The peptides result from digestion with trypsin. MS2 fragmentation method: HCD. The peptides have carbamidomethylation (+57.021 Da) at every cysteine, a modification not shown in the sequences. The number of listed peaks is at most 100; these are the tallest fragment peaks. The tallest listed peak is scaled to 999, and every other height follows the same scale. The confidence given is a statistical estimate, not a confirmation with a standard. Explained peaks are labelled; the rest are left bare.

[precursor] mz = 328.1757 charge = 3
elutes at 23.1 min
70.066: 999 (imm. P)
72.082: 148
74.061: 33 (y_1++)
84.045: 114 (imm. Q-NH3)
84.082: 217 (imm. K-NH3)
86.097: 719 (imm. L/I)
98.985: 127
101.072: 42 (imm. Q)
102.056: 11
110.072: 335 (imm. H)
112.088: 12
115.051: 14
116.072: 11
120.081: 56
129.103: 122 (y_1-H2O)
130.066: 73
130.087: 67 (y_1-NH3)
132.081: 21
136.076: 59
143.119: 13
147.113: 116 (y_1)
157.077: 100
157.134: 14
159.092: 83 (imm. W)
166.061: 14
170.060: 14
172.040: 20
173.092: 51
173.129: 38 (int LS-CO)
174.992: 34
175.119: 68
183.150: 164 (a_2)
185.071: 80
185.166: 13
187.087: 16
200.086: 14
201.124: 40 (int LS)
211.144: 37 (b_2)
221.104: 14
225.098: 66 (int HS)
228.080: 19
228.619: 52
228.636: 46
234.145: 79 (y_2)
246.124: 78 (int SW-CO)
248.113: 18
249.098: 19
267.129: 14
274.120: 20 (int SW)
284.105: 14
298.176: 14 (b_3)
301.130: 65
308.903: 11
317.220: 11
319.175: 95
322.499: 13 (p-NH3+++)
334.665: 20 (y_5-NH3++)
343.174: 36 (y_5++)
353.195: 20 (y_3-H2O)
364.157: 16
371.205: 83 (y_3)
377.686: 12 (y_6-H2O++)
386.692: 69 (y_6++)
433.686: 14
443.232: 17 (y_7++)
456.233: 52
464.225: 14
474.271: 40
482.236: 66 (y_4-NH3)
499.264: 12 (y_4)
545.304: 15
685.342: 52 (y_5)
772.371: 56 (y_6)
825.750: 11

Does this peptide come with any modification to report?
The answer is no.

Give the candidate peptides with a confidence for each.
PLSWQHSK, 99%

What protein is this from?
Protein ELYS (AHCTF1, Q8WYP5), residues 838 to 845.

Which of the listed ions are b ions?
b2 and b3.

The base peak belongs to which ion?
mz=70.066; ion=imm. P; description=the immonium ion of proline

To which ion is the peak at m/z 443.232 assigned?
The ion observed at m/z 443.232 is y_7++. It represents the last 7 residues (LSWQHSK), charge 2+.